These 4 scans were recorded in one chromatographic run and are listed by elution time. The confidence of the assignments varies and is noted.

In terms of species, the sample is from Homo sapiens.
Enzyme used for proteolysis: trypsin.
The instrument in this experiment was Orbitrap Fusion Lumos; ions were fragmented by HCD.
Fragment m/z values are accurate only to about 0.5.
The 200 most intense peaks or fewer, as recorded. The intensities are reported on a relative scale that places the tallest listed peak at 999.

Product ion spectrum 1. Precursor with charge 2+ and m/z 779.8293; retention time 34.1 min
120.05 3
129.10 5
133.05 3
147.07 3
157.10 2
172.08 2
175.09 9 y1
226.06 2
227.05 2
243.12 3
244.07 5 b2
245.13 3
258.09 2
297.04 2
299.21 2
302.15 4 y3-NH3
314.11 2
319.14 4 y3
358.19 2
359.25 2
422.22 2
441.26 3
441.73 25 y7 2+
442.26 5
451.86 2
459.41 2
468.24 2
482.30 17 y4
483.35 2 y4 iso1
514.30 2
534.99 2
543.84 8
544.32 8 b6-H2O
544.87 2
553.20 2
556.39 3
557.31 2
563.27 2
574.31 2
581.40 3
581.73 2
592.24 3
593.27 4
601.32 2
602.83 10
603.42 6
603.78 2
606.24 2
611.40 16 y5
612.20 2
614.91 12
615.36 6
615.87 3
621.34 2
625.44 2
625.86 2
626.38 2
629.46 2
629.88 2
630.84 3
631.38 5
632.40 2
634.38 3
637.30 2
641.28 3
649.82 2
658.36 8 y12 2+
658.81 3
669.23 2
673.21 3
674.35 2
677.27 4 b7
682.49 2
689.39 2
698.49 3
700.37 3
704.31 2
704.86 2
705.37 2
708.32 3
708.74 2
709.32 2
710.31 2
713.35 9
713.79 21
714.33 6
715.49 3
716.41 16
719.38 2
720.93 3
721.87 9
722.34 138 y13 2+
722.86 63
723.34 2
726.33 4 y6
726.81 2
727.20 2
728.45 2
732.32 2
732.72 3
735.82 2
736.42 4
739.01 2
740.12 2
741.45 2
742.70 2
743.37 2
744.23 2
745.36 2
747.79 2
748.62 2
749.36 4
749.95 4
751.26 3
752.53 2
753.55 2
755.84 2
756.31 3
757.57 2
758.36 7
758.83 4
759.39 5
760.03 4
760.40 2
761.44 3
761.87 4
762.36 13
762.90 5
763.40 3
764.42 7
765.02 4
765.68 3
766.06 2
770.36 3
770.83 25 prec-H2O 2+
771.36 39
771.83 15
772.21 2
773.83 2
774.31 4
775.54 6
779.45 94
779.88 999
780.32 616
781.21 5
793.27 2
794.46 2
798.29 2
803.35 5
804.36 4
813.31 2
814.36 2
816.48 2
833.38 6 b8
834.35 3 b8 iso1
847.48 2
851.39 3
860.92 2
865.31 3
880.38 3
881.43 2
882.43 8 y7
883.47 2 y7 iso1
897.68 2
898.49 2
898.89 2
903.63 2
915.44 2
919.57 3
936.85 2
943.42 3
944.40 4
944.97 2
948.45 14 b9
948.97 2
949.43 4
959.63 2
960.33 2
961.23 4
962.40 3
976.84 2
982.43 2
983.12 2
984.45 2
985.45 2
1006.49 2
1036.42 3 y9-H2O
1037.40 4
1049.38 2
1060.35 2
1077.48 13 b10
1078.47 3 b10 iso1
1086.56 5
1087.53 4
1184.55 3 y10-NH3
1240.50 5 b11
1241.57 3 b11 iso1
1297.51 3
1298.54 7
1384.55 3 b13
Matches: {"DQGGFGDRN[Deamidated]EYGSR": "99%"}
Residues the ladder does not order: G3-D7, G12-S13

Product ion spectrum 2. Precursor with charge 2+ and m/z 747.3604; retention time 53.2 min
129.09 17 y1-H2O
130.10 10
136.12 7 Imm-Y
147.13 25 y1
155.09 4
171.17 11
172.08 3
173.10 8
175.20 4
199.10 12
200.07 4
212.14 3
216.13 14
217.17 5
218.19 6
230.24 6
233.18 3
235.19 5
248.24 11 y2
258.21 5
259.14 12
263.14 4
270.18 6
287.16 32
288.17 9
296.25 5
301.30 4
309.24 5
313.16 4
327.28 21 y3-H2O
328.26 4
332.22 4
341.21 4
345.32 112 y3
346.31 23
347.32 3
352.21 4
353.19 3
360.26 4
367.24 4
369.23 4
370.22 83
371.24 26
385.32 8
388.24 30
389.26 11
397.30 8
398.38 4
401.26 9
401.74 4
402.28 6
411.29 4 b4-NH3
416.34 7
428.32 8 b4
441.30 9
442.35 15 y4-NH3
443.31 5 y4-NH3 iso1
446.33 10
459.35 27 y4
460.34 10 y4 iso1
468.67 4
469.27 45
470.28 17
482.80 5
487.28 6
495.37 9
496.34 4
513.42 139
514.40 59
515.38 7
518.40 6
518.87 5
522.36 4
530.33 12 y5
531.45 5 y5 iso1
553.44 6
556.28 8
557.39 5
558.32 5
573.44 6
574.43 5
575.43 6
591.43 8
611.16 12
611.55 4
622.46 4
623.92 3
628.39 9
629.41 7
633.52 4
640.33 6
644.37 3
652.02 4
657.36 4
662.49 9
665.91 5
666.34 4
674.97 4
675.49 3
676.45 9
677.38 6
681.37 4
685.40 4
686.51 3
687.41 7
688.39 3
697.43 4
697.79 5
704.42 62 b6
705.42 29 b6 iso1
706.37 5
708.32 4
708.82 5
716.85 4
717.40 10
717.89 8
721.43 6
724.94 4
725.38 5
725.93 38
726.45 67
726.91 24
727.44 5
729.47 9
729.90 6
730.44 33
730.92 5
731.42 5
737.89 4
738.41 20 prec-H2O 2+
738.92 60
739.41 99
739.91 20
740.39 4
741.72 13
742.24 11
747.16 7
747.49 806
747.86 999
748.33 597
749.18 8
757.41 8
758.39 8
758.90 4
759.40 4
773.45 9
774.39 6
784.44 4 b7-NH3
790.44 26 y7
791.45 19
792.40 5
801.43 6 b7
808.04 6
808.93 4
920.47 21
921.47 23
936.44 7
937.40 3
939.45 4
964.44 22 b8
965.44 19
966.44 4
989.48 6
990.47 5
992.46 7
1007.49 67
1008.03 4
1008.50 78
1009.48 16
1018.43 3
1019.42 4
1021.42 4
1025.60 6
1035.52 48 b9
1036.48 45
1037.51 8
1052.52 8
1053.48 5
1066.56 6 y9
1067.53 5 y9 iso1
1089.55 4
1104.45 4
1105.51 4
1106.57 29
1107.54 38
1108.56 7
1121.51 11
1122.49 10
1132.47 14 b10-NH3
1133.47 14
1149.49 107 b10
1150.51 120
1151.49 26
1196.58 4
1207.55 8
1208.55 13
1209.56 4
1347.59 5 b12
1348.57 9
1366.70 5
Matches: {"[Carbamyl]-GGNRFEPYANPTK": "35%"}

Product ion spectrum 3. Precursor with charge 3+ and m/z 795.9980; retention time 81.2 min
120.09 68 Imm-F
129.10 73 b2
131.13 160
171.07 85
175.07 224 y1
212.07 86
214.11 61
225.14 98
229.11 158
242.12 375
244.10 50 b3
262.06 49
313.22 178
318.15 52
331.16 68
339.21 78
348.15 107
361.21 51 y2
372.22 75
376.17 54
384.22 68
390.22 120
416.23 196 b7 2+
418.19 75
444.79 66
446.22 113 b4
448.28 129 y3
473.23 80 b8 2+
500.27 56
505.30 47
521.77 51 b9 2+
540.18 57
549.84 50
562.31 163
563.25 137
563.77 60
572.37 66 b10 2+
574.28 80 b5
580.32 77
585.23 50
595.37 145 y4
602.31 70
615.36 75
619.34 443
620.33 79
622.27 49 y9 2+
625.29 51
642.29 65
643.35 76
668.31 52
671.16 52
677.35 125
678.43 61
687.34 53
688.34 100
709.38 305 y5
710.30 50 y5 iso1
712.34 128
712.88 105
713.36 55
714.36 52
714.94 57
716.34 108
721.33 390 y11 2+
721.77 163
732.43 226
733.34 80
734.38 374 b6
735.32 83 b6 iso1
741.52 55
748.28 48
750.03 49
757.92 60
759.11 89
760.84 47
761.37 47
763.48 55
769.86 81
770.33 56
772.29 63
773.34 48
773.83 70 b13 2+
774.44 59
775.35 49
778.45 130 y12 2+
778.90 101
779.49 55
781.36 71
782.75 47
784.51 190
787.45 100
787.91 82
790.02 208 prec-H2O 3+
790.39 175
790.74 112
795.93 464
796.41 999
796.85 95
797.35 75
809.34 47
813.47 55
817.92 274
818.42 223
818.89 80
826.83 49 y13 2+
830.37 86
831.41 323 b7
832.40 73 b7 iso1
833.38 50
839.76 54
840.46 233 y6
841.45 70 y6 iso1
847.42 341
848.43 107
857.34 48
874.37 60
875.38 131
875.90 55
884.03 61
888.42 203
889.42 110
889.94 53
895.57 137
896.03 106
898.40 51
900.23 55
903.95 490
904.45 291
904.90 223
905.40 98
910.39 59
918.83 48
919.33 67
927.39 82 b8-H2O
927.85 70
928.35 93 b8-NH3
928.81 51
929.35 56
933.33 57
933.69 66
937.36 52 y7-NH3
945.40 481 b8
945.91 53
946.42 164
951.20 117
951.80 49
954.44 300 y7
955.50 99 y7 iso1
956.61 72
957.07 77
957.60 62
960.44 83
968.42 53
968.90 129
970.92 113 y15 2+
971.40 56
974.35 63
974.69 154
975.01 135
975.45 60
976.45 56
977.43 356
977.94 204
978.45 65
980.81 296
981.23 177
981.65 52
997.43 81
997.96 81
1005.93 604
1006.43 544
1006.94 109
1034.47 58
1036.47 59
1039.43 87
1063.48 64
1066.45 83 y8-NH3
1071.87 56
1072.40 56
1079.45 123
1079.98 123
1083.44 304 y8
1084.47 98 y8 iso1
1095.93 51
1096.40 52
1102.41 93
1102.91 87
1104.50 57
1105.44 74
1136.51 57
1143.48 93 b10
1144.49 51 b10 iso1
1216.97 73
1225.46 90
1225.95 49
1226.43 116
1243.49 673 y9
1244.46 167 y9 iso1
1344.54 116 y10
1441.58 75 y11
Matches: {"AGDW[Oxidation]KC[Carbamidomethyl]PNPTC[Carbamidomethyl]ENMNFSWR": "70%"}

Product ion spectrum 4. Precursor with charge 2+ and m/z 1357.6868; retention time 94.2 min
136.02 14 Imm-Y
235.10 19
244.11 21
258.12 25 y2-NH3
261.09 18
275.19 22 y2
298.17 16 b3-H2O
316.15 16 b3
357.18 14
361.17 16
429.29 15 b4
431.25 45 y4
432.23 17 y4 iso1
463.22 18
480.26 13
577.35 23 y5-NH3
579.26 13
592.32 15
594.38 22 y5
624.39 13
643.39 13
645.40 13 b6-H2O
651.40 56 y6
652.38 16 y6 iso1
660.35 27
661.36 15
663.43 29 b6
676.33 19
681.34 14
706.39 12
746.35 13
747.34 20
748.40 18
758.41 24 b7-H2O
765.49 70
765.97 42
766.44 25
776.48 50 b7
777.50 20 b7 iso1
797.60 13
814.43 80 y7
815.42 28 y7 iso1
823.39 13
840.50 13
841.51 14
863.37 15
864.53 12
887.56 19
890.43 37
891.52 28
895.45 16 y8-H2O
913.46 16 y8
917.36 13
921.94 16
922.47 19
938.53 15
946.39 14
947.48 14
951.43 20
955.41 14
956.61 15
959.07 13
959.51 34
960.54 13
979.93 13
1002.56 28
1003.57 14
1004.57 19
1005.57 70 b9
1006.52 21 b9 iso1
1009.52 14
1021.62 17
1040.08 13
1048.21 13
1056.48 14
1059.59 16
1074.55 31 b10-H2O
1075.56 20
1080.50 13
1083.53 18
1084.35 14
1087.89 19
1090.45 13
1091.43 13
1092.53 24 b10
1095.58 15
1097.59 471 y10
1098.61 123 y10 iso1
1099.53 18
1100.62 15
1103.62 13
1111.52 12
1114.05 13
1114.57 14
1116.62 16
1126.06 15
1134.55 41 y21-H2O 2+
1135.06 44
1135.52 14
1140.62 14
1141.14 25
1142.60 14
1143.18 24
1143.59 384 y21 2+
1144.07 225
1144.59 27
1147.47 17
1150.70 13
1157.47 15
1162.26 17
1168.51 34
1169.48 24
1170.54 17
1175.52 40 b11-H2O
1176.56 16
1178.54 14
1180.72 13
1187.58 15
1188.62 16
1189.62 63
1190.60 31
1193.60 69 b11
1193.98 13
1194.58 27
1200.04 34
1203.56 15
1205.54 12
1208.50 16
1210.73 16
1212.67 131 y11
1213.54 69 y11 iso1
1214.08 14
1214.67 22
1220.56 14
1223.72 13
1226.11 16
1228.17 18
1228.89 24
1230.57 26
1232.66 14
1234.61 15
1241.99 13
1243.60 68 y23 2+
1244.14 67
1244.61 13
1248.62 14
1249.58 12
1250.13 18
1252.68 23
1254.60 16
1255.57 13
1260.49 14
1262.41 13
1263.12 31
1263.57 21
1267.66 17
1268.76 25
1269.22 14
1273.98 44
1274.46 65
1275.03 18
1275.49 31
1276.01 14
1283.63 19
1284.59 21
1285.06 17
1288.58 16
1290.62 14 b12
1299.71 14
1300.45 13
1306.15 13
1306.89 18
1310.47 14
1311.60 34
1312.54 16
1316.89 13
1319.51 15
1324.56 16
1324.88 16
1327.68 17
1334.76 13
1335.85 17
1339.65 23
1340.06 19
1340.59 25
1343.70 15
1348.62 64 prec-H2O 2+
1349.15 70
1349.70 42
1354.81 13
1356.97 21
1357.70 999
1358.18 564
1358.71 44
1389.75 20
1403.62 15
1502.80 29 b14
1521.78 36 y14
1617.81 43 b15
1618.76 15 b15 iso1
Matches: {"IDSIPHLN[Deamidated]NSTPLVDPSVYGYGVQK": "55%", "IDSIPHLNN[Deamidated]STPLVDPSVYGYGVQK": "40%"}